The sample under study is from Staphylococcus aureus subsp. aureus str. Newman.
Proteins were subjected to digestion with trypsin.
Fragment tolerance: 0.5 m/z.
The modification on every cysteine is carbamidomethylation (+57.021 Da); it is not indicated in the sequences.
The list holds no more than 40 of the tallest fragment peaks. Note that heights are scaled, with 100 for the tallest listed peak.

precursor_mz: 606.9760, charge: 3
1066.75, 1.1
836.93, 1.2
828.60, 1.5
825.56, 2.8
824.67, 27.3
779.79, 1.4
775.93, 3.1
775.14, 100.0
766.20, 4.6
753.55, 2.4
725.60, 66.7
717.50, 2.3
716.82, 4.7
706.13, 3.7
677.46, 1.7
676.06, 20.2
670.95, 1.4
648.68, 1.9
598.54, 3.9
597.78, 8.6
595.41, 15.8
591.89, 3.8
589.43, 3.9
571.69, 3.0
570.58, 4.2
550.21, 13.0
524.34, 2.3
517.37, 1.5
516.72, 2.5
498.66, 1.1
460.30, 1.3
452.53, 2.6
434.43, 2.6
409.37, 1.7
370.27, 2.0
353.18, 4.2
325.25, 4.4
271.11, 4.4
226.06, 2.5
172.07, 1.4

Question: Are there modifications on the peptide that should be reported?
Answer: No modification to report.

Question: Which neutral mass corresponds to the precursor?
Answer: 1817.906 Da, found by subtracting 1.00728 from the m/z and multiplying the difference by 3.

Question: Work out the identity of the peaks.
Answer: 524.34 y4; 676.06 y11^2; 725.60 y12^2 +V; 775.14 y13^2 +V; 550.21 y14^3 +V; 271.11 b3 +GNV; 706.13 b13^2; 766.20 y13-H2O^2; 353.18 b4-NH3; 452.53 b5-NH3; 824.67 b8 or y14^2

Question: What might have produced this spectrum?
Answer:
1. GNVVVFHANKNDDYVK: 0.99

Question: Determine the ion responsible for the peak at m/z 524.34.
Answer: Ion: y4. m/z: 524.34. Corresponds to the last 4 residues (DYVK), charge 1+.

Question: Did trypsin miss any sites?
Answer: The count is 1, after K10.

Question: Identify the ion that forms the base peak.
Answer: m/z 775.14: y13^2, the last 13 residues (VVFHANKNDDYVK), charge 2+.

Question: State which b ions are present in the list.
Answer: b3 and b13.